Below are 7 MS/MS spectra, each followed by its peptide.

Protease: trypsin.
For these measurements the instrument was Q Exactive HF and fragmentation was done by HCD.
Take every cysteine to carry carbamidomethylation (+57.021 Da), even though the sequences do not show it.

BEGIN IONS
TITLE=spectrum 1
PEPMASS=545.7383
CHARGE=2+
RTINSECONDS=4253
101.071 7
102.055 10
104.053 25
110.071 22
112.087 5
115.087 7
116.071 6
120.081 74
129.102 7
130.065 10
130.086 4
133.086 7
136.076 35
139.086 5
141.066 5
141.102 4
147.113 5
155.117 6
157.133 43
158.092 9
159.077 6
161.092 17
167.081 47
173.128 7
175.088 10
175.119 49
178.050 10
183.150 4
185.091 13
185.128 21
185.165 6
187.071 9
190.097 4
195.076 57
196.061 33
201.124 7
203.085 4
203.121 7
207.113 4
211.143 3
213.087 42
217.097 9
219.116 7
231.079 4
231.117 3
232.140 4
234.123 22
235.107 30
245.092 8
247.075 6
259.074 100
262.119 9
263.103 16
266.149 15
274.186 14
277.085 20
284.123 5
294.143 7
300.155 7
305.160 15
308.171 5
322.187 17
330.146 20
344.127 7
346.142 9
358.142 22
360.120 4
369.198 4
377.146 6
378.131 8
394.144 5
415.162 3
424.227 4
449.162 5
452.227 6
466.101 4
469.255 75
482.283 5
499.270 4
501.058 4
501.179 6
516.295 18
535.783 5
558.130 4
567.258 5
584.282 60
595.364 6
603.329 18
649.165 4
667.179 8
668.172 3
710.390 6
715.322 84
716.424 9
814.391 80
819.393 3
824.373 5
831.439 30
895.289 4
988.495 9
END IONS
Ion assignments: 102.055 -> a1+ | 104.053 -> imm(M) | 112.087 -> imm(R-NH3) | 120.081 -> imm(F) | 158.092 -> y1-NH3+ | 175.119 -> y1+ | 203.121 -> int(VM-CO) | 213.087 -> b2-CH4SO+ | 231.117 -> int(VM) | 235.107 -> int(DF-CO) | 247.075 -> int(MD) | 259.074 -> b2-H2O+ | 263.103 -> int(DF) | 277.085 -> b2+ | 305.160 -> y2-NH3+ | 322.187 -> y2+ | 346.142 -> int(VMD) | 358.142 -> b3-H2O+ | 394.144 -> int(MDF) | 452.227 -> y3-NH3+ | 469.255 -> y3+ | 567.258 -> y4-NH3+ | 584.282 -> y4+ | 715.322 -> y5+ | 814.391 -> y6+
Top candidate: EM[Oxidation]VMDFFR
Confidence: confident
Alternatives: nothing close
Mods: oxidation on M2; Molecular formula: C48H71N11O14S2; Monoisotopic mass: 1089.4623 Da; Share of listed intensity explained: 50%; Backbone bonds with an ion: 6 of 7; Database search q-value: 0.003; Precursor neutral mass: 1089.462 Da

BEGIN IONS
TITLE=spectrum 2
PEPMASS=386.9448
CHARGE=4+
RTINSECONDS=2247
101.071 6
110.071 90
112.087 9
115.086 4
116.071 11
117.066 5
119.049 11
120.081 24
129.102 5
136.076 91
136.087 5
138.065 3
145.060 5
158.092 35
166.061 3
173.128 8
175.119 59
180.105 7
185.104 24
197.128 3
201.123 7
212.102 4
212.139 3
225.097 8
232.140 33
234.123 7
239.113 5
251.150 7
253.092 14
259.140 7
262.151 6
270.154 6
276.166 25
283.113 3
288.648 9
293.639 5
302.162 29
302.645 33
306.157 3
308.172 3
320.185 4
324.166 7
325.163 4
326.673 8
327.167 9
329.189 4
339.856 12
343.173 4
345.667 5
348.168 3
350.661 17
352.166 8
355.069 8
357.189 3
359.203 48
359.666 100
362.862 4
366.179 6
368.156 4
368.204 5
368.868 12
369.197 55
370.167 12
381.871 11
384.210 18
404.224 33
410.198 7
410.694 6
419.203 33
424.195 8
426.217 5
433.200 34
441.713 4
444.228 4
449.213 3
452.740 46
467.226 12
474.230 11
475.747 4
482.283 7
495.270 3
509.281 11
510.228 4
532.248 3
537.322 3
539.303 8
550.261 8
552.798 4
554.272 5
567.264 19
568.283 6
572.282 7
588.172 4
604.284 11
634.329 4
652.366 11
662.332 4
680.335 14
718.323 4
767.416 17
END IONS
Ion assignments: 101.071 -> imm(Q) | 110.071 -> imm(H) | 112.087 -> imm(R-NH3) | 120.081 -> imm(F) | 136.076 -> imm(Y) | 158.092 -> y1-NH3+ | 175.119 -> y1+ | 239.113 -> b2+ | 259.140 -> y2-NH3+ | 276.166 -> y2+ | 293.639 -> b5-H2O++ | 302.645 -> b5++ | 348.168 -> int(EVH-H2O) | 350.661 -> b6-H2O++ | 359.666 -> b6++ | 366.179 -> int(EVH) | 368.156 -> b3+ | 404.224 -> y3+ | 424.195 -> b7-H2O++ | 433.200 -> b7++ | 449.213 -> b4-H2O+ | 467.226 -> b4+ | 550.261 -> y4-NH3+ | 604.284 -> b5+ | 718.323 -> b6+
Top candidate: HTEVHNFIYQTR
Confidence: confident
Alternatives: nothing close
Mods: none; Molecular formula: C69H101N21O20; Monoisotopic mass: 1543.7532 Da; Share of listed intensity explained: 46%; Backbone bonds with an ion: 9 of 11; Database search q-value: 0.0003; Precursor neutral mass: 1543.750 Da

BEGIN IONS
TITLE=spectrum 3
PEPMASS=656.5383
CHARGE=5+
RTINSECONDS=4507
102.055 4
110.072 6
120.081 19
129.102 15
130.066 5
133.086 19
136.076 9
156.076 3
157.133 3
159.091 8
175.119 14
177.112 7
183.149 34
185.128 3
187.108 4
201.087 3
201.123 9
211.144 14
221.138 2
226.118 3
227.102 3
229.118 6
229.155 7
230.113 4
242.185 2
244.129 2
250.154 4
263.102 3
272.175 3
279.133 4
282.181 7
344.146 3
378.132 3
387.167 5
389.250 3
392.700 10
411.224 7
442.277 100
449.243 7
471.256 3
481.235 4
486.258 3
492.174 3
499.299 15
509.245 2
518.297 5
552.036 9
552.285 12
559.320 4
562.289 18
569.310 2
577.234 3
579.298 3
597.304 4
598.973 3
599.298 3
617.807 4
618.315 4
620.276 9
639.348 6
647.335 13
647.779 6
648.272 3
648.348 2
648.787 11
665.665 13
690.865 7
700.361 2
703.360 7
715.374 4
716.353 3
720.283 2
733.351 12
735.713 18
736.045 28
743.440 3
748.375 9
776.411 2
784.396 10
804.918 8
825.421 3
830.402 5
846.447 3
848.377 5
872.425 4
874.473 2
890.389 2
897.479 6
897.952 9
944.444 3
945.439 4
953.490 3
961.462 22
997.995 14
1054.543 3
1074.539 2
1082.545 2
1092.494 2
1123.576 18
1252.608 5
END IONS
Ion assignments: 102.055 -> imm(E) | 110.072 -> imm(H) | 120.081 -> imm(F) | 159.091 -> imm(W) | 175.119 -> y1+ | 242.185 -> b2+ | 282.181 -> int(PIA) | 344.146 -> int(DLD) | 378.132 -> int(DFD) | 387.167 -> int(AEW) | 389.250 -> y3+ | 392.700 -> y6++ | 411.224 -> int(PIAE) | 449.243 -> y7++ | 471.256 -> b4+ | 481.235 -> b8++ | 486.258 -> int(LDKE) | 492.174 -> int(NDFD) | 518.297 -> y4+ | 562.289 -> y9++ | 597.304 -> int(PIAEW) | 598.973 -> y14+++ | 617.807 -> y10-H2O++ | 647.335 -> y5+ | 665.665 -> y16+++ | 690.865 -> y11++ | 703.360 -> y17+++ | 733.351 -> b6+ | 735.713 -> y18+++ | 736.045 -> y18+++ iso1 | 748.375 -> y12++ | 784.396 -> y6+ | 804.918 -> y13++ | 897.479 -> y7+ | 897.952 -> y14++ | 944.444 -> b8-NH3+ | 961.462 -> b8+ | 997.995 -> y16++ | 1054.543 -> y17++ | 1074.539 -> b9+ | 1123.576 -> y9+ | 1252.608 -> y10+
Top candidate: LKNDFDLDLPIAEWLDKEPELHEETLR
Confidence: confident
Alternatives: nothing close
Mods: none; Molecular formula: C148H228N36O48; Monoisotopic mass: 3277.6507 Da; Share of listed intensity explained: 46%; Backbone bonds with an ion: 19 of 26; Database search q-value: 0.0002; Precursor neutral mass: 3277.655 Da

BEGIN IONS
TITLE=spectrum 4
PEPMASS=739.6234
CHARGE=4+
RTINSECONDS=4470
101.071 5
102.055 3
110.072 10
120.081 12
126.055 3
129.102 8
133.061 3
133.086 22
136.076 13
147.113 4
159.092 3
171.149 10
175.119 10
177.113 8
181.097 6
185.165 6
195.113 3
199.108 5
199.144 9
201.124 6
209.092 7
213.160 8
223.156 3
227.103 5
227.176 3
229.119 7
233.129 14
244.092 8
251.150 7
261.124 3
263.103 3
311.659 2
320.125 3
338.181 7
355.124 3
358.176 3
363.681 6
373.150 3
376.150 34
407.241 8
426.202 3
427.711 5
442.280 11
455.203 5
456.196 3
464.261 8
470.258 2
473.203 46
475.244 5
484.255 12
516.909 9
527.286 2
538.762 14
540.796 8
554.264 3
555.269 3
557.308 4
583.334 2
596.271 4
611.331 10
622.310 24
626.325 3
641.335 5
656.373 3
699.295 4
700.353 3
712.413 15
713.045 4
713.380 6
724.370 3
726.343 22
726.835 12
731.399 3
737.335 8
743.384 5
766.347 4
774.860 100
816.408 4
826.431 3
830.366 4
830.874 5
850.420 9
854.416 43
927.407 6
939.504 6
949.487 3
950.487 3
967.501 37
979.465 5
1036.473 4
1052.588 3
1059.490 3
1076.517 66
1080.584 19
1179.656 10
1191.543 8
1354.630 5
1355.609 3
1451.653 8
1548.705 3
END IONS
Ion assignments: 101.071 -> imm(Q) | 102.055 -> imm(E) | 110.072 -> imm(H) | 120.081 -> imm(F) | 136.076 -> imm(Y) | 171.149 -> int(VV-CO) | 175.119 -> y1+ | 185.165 -> int(LV-CO) | 195.113 -> int(PP) | 199.108 -> int(EP-CO) | 199.144 -> int(VV) | 201.124 -> int(VE-CO) | 209.092 -> int(EP-H2O) | 213.160 -> int(LV) | 223.156 -> a2+ | 227.103 -> int(EP) | 227.176 -> int(LL) | 229.119 -> int(VE) | 233.129 -> int(PY-CO) | 244.092 -> int(DQ) | 251.150 -> b2+ | 261.124 -> int(PY) | 263.103 -> int(FD) | 311.659 -> y4++ | 320.125 -> int(GFD) | 338.181 -> y2+ | 358.176 -> int(PPY) | 363.681 -> b7++ | 376.150 -> int(PYD) | 407.241 -> b4+ | 427.711 -> b8++ | 464.261 -> b5+ | 470.258 -> int(DQLL) | 473.203 -> int(PPYD) | 475.244 -> y3+ | 484.255 -> b9++ | 516.909 -> y12+++ | 538.762 -> y8++ | 540.796 -> b10++ | 583.334 -> a6+ | 596.271 -> y9++ | 611.331 -> b6+ | 622.310 -> y4+ | 699.295 -> int(PPYDPE) | 737.335 -> y5+ | 766.347 -> y12-NH3++ | 774.860 -> y12++ | 830.874 -> y13-NH3++ | 850.420 -> y6+ | 854.416 -> b8+ | 939.504 -> a9+ | 949.487 -> b9-H2O+ | 967.501 -> b9+ | 979.465 -> y7+ | 1052.588 -> a10+ | 1059.490 -> y8-NH3+ | 1076.517 -> y8+ | 1080.584 -> b10+ | 1179.656 -> b11+ | 1191.543 -> y9+ | 1451.653 -> y11+ | 1548.705 -> y12+
Top candidate: HLGVGFDQLLVVEPPYDPELDFHYR
Confidence: confident
Alternatives: nothing close
Mods: none; Molecular formula: C139H199N33O39; Monoisotopic mass: 2954.4603 Da; Share of listed intensity explained: 77%; Backbone bonds with an ion: 20 of 24; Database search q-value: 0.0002; Precursor neutral mass: 2954.464 Da

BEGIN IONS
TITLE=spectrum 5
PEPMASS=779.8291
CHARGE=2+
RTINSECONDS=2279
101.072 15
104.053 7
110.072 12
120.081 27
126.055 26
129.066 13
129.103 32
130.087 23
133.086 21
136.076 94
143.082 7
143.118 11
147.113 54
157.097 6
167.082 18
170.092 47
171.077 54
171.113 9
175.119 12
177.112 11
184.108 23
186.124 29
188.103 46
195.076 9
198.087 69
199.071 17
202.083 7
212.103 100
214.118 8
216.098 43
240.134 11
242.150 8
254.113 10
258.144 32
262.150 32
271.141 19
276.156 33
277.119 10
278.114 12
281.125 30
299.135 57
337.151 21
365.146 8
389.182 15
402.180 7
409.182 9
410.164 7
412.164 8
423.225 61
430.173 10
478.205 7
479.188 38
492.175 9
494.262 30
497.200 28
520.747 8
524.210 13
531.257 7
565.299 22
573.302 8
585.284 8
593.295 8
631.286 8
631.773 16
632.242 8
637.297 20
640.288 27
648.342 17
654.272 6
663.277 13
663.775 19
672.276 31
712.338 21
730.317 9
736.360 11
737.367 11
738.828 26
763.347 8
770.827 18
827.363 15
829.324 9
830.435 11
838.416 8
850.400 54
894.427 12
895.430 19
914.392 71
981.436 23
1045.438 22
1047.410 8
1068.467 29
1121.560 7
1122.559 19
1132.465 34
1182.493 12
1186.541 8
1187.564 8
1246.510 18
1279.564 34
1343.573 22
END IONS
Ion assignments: 101.072 -> a1+ | 104.053 -> imm(M) | 120.081 -> imm(F) | 129.103 -> y1-H2O+ | 130.087 -> y1-NH3+ | 147.113 -> y1+ | 188.103 -> a2+ | 198.087 -> b2-H2O+ | 199.071 -> b2-NH3+ | 216.098 -> b2+ | 258.144 -> y2-H2O+ | 276.156 -> y2+ | 281.125 -> int(SPN-H2O) | 299.135 -> int(SPN) | 409.182 -> b4-H2O+ | 410.164 -> b4-NH3+ | 423.225 -> y3+ | 494.262 -> y4+ | 497.200 -> b5-NH3+ | 565.299 -> y5+ | 663.277 -> y12-H2O++ | 663.775 -> y12-NH3++ | 712.338 -> y6+ | 770.827 -> precursor-H2O++ | 827.363 -> y7+ | 829.324 -> b8-H2O+ | 850.400 -> y8-CH4SO+ | 914.392 -> y8+ | 981.436 -> y9-CH4SO+ | 1045.438 -> y9+ | 1068.467 -> y10-CH4SO+ | 1132.465 -> y10+ | 1246.510 -> y11+ | 1279.564 -> y12-CH4SO+ | 1343.573 -> y12+
Top candidate: QSPNSMSDM[Oxidation]AAFEK
Confidence: confident
Alternatives: nothing close
Mods: oxidation on M9; Molecular formula: C63H99N17O25S2; Monoisotopic mass: 1557.6439 Da; Share of listed intensity explained: 49%; Backbone bonds with an ion: 12 of 13; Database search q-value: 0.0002; Precursor neutral mass: 1557.644 Da

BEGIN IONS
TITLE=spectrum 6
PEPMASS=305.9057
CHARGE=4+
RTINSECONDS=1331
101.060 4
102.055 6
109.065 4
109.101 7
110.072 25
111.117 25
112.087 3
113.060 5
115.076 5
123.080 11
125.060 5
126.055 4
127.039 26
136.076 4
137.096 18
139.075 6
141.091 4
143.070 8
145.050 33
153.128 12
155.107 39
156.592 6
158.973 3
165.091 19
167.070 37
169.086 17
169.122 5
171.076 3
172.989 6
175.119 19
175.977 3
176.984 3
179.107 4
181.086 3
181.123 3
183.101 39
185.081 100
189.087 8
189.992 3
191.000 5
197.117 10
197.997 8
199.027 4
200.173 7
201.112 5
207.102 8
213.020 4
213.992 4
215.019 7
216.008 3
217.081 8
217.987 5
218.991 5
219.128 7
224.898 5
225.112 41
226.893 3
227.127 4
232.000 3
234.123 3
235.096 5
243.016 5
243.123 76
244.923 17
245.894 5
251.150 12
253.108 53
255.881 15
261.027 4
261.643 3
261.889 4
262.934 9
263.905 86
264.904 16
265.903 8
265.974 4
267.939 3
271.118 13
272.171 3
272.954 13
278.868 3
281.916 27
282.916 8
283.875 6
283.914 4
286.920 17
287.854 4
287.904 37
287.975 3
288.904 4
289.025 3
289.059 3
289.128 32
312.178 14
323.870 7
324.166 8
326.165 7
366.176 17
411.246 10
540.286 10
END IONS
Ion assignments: 102.055 -> imm(E) | 110.072 -> imm(H) | 112.087 -> imm(R-NH3) | 156.592 -> y2++ | 175.119 -> y1+ | 251.150 -> b2+ | 261.643 -> y4-H2O++ | 312.178 -> y2+ | 326.165 -> y5-H2O++ | 366.176 -> b3+ | 411.246 -> y3+ | 540.286 -> y4+
Top candidate: LHDVSEEVHR
Confidence: fairly confident
Alternatives: nothing close
Mods: none; Molecular formula: C51H81N17O18; Monoisotopic mass: 1219.5945 Da; Share of listed intensity explained: 10%; Backbone bonds with an ion: 6 of 9; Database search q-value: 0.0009; Precursor neutral mass: 1219.594 Da

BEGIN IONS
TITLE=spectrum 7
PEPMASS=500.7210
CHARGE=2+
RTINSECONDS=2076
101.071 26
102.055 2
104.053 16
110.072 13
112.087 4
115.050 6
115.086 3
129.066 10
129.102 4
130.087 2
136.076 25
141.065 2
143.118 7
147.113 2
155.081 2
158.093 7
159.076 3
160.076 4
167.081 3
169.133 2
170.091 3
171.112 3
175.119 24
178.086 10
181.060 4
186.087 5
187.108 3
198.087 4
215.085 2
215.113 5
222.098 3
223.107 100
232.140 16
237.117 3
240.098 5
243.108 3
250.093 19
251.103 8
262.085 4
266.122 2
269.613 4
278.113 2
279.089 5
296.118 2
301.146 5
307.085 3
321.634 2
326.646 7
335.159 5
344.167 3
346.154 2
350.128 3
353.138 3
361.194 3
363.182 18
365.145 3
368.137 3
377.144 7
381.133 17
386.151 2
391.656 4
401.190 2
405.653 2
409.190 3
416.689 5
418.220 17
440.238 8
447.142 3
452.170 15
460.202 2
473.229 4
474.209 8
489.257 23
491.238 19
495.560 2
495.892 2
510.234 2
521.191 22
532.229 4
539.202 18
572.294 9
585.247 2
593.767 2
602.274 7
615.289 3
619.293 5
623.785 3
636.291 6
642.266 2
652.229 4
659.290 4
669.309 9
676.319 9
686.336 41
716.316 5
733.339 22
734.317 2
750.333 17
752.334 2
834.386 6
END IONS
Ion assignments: 104.053 -> imm(M) | 112.087 -> imm(R-NH3) | 136.076 -> imm(Y) | 158.093 -> y1-NH3+ | 175.119 -> y1+ | 223.107 -> a2+ | 251.103 -> b2+ | 344.167 -> y2-NH3+ | 361.194 -> y2+ | 365.145 -> b3+ | 401.190 -> y3-NH3+ | 418.220 -> y3+ | 489.257 -> y4+ | 572.294 -> y5-CH4SO+ | 636.291 -> y5+ | 686.336 -> y6-CH4SO+ | 750.333 -> y6+
Top candidate: SYNM[Oxidation]AGWR
Confidence: confident
Alternatives: nothing close
Mods: oxidation on M4; Molecular formula: C43H61N13O13S; Monoisotopic mass: 999.4233 Da; Share of listed intensity explained: 39%; Backbone bonds with an ion: 6 of 7; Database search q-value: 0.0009; Precursor neutral mass: 999.427 Da